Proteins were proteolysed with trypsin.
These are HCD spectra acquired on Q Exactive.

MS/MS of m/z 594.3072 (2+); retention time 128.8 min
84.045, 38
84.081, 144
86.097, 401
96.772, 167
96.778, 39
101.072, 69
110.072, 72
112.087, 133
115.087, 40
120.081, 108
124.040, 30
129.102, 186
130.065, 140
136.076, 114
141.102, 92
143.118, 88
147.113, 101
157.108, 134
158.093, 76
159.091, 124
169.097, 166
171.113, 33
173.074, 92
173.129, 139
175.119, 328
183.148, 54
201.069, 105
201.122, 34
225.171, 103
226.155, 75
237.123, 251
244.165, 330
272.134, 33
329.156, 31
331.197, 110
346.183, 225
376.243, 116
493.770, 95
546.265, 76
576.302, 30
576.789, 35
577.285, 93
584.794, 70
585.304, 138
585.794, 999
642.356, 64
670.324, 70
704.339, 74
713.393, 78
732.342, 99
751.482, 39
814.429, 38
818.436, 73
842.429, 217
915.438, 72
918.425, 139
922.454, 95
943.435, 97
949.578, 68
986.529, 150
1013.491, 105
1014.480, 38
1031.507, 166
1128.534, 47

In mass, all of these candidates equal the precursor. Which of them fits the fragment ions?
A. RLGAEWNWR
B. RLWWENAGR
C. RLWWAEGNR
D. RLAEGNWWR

Candidate C, RLWWAEGNR. The counts of b and y ions that match are 4 for A, 7 for B, 10 for C and 4 for D.

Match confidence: 0.99
Annotation: Imm-E-H2O at 84.045 | Imm-L/I at 86.097 | Imm-R-NH3 at 112.087 | y1-H2O at 157.108 | y1-NH3 at 158.093 | Imm-W at 159.091 | y1 at 175.119 | y2-NH3 at 272.134 | y3-NH3 at 329.156 | y3 at 346.183 | y5 at 546.265 | p-H2O^2 at 585.304 | p-NH3^2 at 585.794 | b4 at 642.356 | b5 at 713.393 | y6 at 732.342 | b6 at 842.429 | y7 at 918.425 | b8 at 1013.491 | y8-NH3 at 1014.480 | y8 at 1031.507